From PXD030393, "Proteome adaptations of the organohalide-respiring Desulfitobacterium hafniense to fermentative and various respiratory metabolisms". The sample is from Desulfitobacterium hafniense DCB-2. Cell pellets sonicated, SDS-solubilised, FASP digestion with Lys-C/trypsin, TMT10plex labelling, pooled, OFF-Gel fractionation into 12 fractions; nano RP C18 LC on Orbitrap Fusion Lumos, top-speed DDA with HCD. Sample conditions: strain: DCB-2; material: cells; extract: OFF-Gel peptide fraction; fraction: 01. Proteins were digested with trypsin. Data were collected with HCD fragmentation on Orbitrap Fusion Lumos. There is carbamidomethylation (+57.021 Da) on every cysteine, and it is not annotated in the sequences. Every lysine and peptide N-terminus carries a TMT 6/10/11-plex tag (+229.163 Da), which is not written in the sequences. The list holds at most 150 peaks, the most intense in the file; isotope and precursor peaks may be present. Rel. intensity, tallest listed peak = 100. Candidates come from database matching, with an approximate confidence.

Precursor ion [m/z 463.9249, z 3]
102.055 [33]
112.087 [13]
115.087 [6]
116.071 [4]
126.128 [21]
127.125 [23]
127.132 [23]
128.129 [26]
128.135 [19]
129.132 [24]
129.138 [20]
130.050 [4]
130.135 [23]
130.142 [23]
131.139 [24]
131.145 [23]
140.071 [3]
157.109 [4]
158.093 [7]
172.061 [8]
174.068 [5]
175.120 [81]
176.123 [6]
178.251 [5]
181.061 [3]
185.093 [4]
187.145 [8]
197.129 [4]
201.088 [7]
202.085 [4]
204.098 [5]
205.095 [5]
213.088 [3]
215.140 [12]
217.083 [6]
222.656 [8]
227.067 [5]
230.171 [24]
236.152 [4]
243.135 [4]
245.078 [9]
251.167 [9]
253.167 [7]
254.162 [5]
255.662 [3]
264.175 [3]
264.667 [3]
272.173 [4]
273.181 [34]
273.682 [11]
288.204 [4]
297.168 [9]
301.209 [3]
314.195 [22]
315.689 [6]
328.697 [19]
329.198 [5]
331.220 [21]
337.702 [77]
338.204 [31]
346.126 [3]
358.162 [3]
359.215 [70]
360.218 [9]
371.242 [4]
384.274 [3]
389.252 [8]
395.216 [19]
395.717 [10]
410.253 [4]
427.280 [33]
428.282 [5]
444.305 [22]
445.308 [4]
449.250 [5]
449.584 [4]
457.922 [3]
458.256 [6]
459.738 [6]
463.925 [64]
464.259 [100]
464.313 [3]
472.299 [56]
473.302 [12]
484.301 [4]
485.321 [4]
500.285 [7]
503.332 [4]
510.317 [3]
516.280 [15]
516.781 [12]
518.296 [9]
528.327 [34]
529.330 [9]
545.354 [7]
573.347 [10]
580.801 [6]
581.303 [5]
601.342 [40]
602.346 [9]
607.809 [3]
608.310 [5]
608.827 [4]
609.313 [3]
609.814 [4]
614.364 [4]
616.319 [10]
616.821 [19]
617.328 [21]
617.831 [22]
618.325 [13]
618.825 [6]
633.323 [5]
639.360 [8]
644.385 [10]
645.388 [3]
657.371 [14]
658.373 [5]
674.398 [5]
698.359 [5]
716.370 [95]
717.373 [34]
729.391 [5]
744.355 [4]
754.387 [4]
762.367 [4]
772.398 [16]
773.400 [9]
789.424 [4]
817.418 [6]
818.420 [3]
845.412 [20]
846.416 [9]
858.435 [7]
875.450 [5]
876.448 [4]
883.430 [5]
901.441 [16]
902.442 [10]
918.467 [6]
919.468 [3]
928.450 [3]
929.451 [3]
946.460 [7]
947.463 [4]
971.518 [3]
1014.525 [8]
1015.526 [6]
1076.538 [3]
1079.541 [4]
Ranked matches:
  EIEDETLRR, 0.99
Modified residues: only the fixed ones; Molecular formula: C55[13C]4H101N16[15N]O21; Monoisotopic mass: 1388.7462 Da; Explained intensity: 81%; Bond coverage: 8 of 8; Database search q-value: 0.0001; Species: Desulfitobacterium hafniense; Observed mass: 1388.753 Da; Stretches of unproven order: none
Peaks accounted for: 102.06 Imm-E, 112.09 Imm-R-NH3, 126.13 reporter, 127.13 reporter, 127.13 reporter, 128.13 reporter, 128.14 reporter, 129.13 reporter, 129.14 reporter, 130.14 reporter, 130.14 reporter, 131.14 reporter, 131.15 reporter, 157.11 y1-H2O, 158.09 y1-NH3, 175.12 y1, 176.12 y1 M+1, 187.15 internal TL-CO, 197.13 internal TL-H2O, 215.14 internal TL, 217.08 internal ED-CO, 222.66 y3++, 227.07 internal ED-H2O, 230.17 whole tag, 243.14 internal IE, 245.08 internal ED, 264.18 y4-H2O++, 264.67 y4-NH3++, 273.18 y4++, 273.68 y4++ M+1, 314.20 y2-NH3, 328.70 y5-H2O++, 329.20 y5-H2O++ M+1, 331.22 y2, 337.70 y5++, 338.20 y5++ M+1, 346.13 internal DET, 358.16 internal IED, 359.22 b1, 360.22 b1 M+1, 371.24 internal TLR, 395.22 y6++, 395.72 y6++ M+1, 427.28 y3-NH3, 428.28 y3-NH3 M+1, 444.31 y3, 445.31 y3 M+1, 457.92 prec-H2O+++, 459.74 y7++, 463.93 prec+++, 464.26 prec+++ M+1, 472.30 b2, 473.30 b2 M+1, 500.29 internal ETLR, 516.28 y8++, 516.78 y8++ M+1, 528.33 y4-NH3, 529.33 y4-NH3 M+1, 545.35 y4, 573.35 a3, 601.34 b3, 602.35 b3 M+1, 657.37 y5-NH3, 658.37 y5-NH3 M+1, 674.40 y5, 698.36 b4-H2O, 716.37 b4, 717.37 b4 M+1, 772.40 y6-NH3, 773.40 y6-NH3 M+1, 789.42 y6, 817.42 a5, 818.42 a5 M+1, 845.41 b5, 846.42 b5 M+1, 901.44 y7-NH3, 902.44 y7-NH3 M+1, 918.47 y7, 919.47 y7 M+1, 928.45 b6-H2O, 929.45 b6-H2O M+1, 946.46 b6, 947.46 b6 M+1, 1014.53 y8-NH3, 1015.53 y8-NH3 M+1